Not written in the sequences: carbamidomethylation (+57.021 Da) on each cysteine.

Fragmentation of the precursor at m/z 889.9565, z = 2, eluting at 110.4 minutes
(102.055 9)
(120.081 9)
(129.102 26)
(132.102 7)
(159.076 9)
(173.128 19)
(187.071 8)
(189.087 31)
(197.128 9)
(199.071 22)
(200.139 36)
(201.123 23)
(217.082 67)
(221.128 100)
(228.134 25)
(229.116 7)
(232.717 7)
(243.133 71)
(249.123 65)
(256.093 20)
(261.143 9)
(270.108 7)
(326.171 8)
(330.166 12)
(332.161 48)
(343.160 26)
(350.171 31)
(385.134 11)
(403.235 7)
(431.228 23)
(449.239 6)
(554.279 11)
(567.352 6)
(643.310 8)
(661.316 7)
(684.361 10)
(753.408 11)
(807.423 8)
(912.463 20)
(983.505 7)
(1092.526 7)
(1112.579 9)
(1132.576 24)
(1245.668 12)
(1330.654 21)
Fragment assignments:
ion	m/z
y1 +L	132.102
y2 +E	261.143
y12	1330.654
b2 +TF	249.123
b3 +T	350.171
b4 +V	449.239
b7 +TEK	807.423
b10 +PEV	1132.576
b11 +I	1245.668
y2-18	243.133
y3-18	330.166
b3-18	332.161
b4-18	431.228
b6-18	661.316
a2	221.128
internal AS	159.076
internal TV-28	173.128
internal DA	187.071
internal SE-28	189.087
internal SE-18	199.071
internal TV	201.123
internal SE	217.082
internal EV	229.116
internal PEV	326.171
internal PEVID	554.279
imm. E	102.055
imm. F	120.081
Possible sequences:
- TFTVTEKPEVIDASEL 99%
PTMs: none
Molecular formula: C79H127N17O29
Precursor error: -0.1 ppm
Share of listed intensity explained: 72%
Backbone bonds with an ion: 8 of 15
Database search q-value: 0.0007
Species: Streptococcus sp.
Peptide ends: one end was not made by the enzyme

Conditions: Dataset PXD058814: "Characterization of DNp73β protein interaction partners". The material is from Homo sapiens. Experimental condition: strain: Saos-2; material: cells; extract: co-immunoprecipitate. The proteins were cleaved with trypsin. The instrument was Q Exactive HF, and the fragmentation method was HCD.